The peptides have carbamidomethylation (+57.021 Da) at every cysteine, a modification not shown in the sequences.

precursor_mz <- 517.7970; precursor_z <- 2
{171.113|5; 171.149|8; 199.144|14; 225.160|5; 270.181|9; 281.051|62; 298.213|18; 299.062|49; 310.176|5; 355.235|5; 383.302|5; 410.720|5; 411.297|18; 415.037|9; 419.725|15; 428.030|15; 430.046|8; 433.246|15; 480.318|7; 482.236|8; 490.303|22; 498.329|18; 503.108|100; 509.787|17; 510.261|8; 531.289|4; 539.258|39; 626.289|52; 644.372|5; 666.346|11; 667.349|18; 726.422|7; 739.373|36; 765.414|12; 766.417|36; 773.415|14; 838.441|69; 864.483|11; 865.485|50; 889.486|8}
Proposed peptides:
  VAVVEQVYK [leaning, 70%]
Neutral mass: 1033.579 Da
Annotated peaks:
b2: 171.11
b3: 270.18
y2: 310.18
y5: 666.35
y6: 765.41
y7: 864.48

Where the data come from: Sample: Staphylococcus aureus. Recorded for this sample: strain: USA300 JE2; material: cells; medium: tryptic soy agar with 100 mM MgCl2; time: 24 h growth; extract: streptavidin enrichment of probe-labelled proteins. Proteins were digested with trypsin. Instrument: LTQ Orbitrap; fragmentation: CID.